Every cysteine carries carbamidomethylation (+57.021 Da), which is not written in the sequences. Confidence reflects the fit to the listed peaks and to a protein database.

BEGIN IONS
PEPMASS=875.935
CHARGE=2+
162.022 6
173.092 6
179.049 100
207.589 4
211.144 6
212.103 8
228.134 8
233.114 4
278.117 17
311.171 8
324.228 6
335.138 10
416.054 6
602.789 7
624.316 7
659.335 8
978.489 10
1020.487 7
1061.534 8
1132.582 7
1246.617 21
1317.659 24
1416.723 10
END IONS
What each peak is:
m/z 179.05: y1 +C
m/z 278.12: y2 +V
m/z 335.14: y3 +G
m/z 228.13: b2 +LN
m/z 1061.53: b9
m/z 1132.58: b10 +A
m/z 1246.62: b11 +N
m/z 1317.66: b12 +A
m/z 659.34: b12^2
m/z 1416.72: b13 +V
m/z 311.17: b3-H2O
Putative peptide: LNTFLHTSFANAVGVC
Chance of being right: 99%
Modified residues: only the fixed ones; Molecular formula: C78H119N21O23S; Theoretical neutral mass: 1749.8508 Da; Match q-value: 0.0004; Measured neutral mass: 1749.855 Da

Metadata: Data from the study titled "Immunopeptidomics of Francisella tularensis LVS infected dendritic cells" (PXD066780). No protease digestion was performed before the peptides were measured. Measured on Q Exactive.